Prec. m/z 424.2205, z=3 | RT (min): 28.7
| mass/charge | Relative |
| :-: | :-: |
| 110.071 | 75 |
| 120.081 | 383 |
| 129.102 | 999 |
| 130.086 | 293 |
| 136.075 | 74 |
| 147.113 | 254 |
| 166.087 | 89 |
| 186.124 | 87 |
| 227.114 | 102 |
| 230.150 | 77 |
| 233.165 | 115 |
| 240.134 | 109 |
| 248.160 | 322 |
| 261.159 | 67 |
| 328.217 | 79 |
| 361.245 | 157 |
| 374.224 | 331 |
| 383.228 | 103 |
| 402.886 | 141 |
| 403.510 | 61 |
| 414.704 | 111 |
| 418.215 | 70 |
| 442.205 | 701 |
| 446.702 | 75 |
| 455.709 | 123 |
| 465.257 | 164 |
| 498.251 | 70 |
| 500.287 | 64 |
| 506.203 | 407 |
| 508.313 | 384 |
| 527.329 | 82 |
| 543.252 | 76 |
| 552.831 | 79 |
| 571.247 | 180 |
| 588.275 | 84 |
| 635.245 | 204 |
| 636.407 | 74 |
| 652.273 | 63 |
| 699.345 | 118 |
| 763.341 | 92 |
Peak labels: 147.113 (y1+ +K), 248.160 (y2+ +T), 361.245 (y3+ +L), 508.313 (y4+ +F), 636.407 (y5+ +K), 383.228 (y6++ +E), 506.203 (b4+), 635.245 (b5+ +E), 763.341 (b6+ +K), 455.709 (b7++ +F), 129.102 (y1-H2O+), 130.086 (y1-NH3+), 230.150 (y2-H2O+), 374.224 (y6-H2O++), 227.114 (b2-NH3+), 442.205 (b4-CH4SO+), 571.247 (b5-CH4SO+), 699.345 (b6-CH4SO+), 446.702 (b7-H2O++), 402.886 (parent-CH4SO+++), 418.215 (parent-H2O+++), 233.165 (internal-FL-CO), 261.159 (internal-FL), 120.081 (F immonium)
Candidate: SRM(ox)DEKFLTK (prob. 0.99)
Modified residues: oxidation on M3; Mass error: +0.7 ppm; Precursor neutral mass: 1269.640 Da; Residues whose order the peaks leave open: S1-D4

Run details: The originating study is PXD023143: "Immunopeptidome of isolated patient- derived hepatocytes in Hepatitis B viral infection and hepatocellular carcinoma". This one is from Homo sapiens. Experimental condition: extract: HLA-I bound peptides (immunoprecipitation). These are peptides measured without any protease digest. The instrument was Orbitrap Fusion Lumos, and the fragmentation method was HCD.